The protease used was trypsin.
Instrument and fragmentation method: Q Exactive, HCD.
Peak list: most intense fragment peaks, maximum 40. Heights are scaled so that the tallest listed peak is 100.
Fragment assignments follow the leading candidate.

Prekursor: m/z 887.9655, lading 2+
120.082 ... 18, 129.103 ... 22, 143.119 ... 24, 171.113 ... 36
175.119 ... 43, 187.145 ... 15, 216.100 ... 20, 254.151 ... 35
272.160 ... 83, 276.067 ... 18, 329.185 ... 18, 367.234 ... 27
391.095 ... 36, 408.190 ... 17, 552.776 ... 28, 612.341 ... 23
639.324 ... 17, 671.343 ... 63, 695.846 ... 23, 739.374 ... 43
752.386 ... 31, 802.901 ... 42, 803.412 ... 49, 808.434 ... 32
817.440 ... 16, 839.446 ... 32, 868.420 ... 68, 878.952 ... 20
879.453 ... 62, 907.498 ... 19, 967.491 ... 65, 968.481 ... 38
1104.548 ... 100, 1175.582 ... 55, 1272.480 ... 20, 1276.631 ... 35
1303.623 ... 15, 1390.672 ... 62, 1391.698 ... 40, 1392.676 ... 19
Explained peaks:
175.119 → y1 +R
808.434 → y7
907.498 → y8 +V
802.901 → y14^2+
171.113 → b2 +AV
739.374 → b7
868.420 → b8 +Q[Deamidated]
967.491 → b9 +V
1303.623 → b12 +QAH
143.119 → a2
878.952 → precursor-H2O^2+
879.453 → precursor-NH3^2+
Leading candidate: AVRAPEDQ[Deamidated]VQAHPSIR
Confidence: low
Alternatives: none